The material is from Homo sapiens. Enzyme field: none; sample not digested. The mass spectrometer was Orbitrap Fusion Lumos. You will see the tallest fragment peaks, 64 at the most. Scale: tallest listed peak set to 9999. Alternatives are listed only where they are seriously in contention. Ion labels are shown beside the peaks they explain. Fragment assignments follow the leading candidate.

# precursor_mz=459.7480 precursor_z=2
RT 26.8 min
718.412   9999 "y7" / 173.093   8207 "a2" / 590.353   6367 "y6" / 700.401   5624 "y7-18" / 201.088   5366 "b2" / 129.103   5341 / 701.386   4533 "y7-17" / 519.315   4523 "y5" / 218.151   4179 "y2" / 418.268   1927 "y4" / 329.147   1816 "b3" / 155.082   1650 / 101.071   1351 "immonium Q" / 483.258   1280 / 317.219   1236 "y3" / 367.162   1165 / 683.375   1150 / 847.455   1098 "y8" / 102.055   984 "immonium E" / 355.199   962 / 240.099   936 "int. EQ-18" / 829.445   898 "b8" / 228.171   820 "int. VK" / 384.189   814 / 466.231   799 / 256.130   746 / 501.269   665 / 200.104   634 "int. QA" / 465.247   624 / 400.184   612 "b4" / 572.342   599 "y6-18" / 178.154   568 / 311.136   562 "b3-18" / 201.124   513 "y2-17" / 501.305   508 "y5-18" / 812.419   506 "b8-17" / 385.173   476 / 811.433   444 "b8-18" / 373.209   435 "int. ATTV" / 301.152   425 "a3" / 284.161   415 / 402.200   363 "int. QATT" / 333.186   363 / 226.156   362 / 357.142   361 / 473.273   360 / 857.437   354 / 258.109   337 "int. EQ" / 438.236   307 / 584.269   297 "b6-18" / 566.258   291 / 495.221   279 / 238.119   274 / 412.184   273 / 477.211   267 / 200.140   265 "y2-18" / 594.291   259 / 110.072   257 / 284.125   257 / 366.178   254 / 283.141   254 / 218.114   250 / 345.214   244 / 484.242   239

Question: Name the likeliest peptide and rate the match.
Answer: {"AEQATTVKA": "99%"}

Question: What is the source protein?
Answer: Proline and serine-rich protein 3 (PROSER3, Q2NL68), residues 358 to 366.

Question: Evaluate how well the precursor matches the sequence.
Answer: The mass error is -0.4 ppm, as the calculated m/z is 459.7482.

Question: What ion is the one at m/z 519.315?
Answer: The ion at m/z 519.315 is y5, corresponding to the last 5 residues (TTVKA), charge 1+.